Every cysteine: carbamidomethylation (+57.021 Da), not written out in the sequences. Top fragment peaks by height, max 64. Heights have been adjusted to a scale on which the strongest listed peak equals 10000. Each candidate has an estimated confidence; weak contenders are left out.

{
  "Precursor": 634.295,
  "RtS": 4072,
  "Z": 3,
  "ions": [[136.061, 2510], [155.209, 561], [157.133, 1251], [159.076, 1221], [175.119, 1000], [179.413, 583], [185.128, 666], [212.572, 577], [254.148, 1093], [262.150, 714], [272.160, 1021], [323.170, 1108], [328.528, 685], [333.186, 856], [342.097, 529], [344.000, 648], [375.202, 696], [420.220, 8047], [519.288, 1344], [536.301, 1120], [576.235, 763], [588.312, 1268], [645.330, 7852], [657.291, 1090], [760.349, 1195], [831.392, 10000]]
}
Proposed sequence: LASMIEDVLGEGS(+79.97)VSASR, 99%
Modified residues: phosphorylation on S13
Explained intensity: 80%
Bond coverage: 9 of 17
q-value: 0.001
Protein's organism: Homo sapiens
Observed mass: 1899.863 Da
Stretches of unproven order: L1-A2, M4-E6, V8-S13
Interpreted peaks:
157.13: a2
159.08: AS internal
175.12: y1
185.13: b2
254.15: b3-H2O
262.15: y2
272.16: b3
323.17: y7-H3PO4^2
333.19: y3
420.22: y4
519.29: y5
588.31: y6-H3PO4
645.33: b6
760.35: b7
831.39: y9-H3PO4

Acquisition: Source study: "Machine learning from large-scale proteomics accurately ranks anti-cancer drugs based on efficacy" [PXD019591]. Sample species: Homo sapiens. Sample details: material: cancer cell line. The peptides come from proteins digested with trypsin. Instrument for these spectra: Q Exactive Plus.